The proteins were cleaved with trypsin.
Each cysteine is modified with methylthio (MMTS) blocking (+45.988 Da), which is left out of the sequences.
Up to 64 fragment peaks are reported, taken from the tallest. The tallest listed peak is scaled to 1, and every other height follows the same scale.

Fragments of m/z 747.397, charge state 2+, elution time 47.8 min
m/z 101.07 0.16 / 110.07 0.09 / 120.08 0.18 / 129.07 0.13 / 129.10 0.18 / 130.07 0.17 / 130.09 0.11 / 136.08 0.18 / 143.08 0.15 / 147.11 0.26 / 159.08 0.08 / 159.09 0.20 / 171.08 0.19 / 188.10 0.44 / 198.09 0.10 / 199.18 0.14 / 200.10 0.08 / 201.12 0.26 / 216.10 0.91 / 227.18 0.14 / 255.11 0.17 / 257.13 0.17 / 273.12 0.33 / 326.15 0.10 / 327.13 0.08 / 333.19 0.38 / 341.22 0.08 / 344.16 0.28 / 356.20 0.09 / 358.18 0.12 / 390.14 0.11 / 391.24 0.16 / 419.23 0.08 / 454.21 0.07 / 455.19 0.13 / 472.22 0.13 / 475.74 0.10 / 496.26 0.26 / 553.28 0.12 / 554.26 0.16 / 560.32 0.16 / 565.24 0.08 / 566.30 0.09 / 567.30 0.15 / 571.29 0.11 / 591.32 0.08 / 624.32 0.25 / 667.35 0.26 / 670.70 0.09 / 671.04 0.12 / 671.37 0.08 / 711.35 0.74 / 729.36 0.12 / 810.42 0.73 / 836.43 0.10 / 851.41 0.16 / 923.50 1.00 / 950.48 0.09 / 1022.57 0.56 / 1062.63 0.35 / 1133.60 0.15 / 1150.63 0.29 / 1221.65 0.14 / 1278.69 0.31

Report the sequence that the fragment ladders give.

Since the precursor at m/z 747.397 has charge 2+, its neutral mass is 1492.779 Da.

y series read C-terminus first; origin at water plus a proton (19.018):
y1 147.11: +128.09 = K
y2 333.19: +186.08 = W
y3 496.26: +163.07 = Y
y4 567.30: +71.04 = A
y5 624.32: +57.02 = G
y6 711.35: +87.03 = S
y7 810.42: +99.07 = V
y8 923.50: +113.08 = L/I
y9 1022.57: +99.07 = V
y10 1150.63: +128.06 = Q
y? 1278.69: +128.06 = possibly Q, or A + G (order not shown)
Subtract the last y ion from the whole peptide (MH+): 215.10 = possibly N + T, or Q + S (order not shown)

b fragments, read from the N-terminus, starting with one proton (1.007):
b2 216.10: +215.09 = possibly N + T, or Q + S (order not shown)
b3 273.12: +57.02 = G
b4 344.16: +71.04 = A
b5 472.22: +128.06 = Q
b6 571.29: +99.07 = V

The steps fix <gap 215.09>GAQVLVSGAYWK, where a mass stands for residues that they leave open. L stands for leucine or isoleucine, which have the same mass.

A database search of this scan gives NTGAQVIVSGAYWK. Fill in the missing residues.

- NT: calculated 215.091, observed 215.09
Calculated mass 1492.767 Da; observed 1492.779 Da.

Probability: 0.90
Peaks accounted for: 923.50 = y8, 216.10 = b2, 711.35 = y6, 810.42 = y7, 1022.57 = y9, 188.10 = a2, 333.19 = y2, 273.12 = b3, 1278.69 = y12, 1150.63 = y10, 344.16 = b4, 496.26 = y3, 667.35 = b7-NH3, 147.11 = y1, 624.32 = y5, 159.09 = immonium W, 129.10 = y1-H2O, 136.08 = immonium Y, 257.13 = int. GAQ, 255.11 = b3-H2O, 101.07 = immonium Q, 554.26 = b6-NH3, 1133.60 = y10-NH3, 567.30 = y4, 472.22 = b5, 455.19 = b5-NH3, 129.07 = int. GA, 358.18 = int. TGAQ, 553.28 = b6-H2O, 571.29 = b6, 130.09 = y1-NH3, 198.09 = b2-H2O, 326.15 = b4-H2O, 356.20 = int. GAQV, 341.22 = int. QVI, 200.10 = int. AQ, 327.13 = b4-NH3, 159.08 = int. TG, 454.21 = b5-H2O